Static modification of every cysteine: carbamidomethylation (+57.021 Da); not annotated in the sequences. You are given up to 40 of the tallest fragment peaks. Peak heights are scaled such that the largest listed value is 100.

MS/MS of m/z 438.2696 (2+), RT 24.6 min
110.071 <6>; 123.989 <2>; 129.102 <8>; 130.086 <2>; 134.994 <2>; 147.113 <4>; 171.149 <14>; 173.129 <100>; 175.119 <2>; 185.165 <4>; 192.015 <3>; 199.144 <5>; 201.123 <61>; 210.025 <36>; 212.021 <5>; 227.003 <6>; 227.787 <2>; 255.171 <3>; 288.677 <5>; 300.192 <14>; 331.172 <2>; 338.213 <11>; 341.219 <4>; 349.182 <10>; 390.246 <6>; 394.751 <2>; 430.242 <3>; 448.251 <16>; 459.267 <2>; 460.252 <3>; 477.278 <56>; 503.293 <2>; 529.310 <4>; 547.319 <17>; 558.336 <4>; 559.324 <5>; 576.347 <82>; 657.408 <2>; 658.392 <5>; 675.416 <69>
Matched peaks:
147.113: y1
390.246: y3
477.278: y4
576.347: y5
288.677: y5++
675.416: y6
338.213: y6++
394.751: y7++
201.123: b2
300.192: b3
129.102: y1-H2O
130.086: y1-NH3
459.267: y4-H2O
460.252: y4-NH3
558.336: y5-H2O
559.324: y5-NH3
657.408: y6-H2O
658.392: y6-NH3
173.129: a2
171.149: VV-CO internal
199.144: VV internal
331.172: SSR internal
430.242: VSSR internal
Candidate: SLVVSSRK [near certain, 99%]
PTMs: none | Molecular formula: C37H70N12O12 | Theoretical neutral mass: 874.5236 Da | Error: +1.2 ppm | Bond coverage: 6 of 7 | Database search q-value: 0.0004 | Order not fixed by the main ion series: S6-R7

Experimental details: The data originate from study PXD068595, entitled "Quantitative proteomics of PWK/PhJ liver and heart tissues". Organism: Mus musculus. Study of the PWK/PhJ mouse as a model of diet-induced steatohepatitis with cardiac dysfunction. Male and female mice housed at thermoneutral or room temperature were fed chow or Western diet, and liver and heart tissues were profiled by label-free proteomics. Experimental condition: strain: PWK/PhJ; material: heart. Protein cleavage by trypsin. Fragmentation by HCD; spectra measured on Orbitrap Exploris 480.